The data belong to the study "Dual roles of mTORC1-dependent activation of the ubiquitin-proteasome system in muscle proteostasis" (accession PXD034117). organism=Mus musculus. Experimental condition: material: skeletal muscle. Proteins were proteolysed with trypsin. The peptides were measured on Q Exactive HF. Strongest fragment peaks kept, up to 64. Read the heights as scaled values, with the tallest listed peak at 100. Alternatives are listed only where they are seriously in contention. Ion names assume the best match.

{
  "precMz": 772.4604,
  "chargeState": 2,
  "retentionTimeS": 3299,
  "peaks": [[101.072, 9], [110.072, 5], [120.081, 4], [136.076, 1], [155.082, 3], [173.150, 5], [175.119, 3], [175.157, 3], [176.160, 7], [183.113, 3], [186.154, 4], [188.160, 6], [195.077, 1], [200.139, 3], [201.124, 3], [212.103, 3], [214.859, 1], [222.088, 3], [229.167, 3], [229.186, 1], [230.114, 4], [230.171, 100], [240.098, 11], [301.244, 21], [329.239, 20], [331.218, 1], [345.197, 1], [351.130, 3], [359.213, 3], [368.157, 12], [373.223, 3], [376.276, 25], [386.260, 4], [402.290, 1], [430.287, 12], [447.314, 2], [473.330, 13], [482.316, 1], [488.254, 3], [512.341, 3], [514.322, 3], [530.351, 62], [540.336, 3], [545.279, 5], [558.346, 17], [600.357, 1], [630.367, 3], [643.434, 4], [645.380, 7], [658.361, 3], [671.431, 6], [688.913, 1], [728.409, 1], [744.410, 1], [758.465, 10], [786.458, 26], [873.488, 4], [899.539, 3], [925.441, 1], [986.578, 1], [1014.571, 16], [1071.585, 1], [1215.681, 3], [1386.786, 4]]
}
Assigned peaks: 376.276 [y1] | 473.330 [y2] | 530.351 [y3] | 645.380 [y4] | 758.465 [y5] | 873.488 [y6] | 986.578 [y7] | 1215.681 [y9] | 329.239 [b1] | 430.287 [b2] | 558.346 [b3] | 671.431 [b4] | 786.458 [b5] | 899.539 [b6] | 1014.571 [b7] | 1071.585 [b8] | 512.341 [y3-H2O] | 540.336 [b3-H2O] | 301.244 [a1] | 402.290 [a2] | 643.434 [a4] | 155.082 [int. GP] | 212.103 [int. TQ-H2O] | 230.114 [int. TQ] | 101.072 [Q immonium] | 230.171 [tag ion]
Sequences that fit:
1) [+229.1629]-VTQLDLDGPK[+229.1629]	very high, 99%
PTMs: a TMT 6/10/11-plex tag on the N-terminus and a TMT 6/10/11-plex tag on K10 | Formula: C63[13C]8H120N14[15N]2O21 | Theoretical neutral mass: 1542.9023 Da | Matched intensity: 75% | Protein match: 28 kDa heat- and acid-stable phosphoprotein (Pdap1, Q3UHX2) | Residues: 96-105 | Protein's organism: Mus musculus | Observed mass: 1542.906 Da | Order not shown by the fragments: none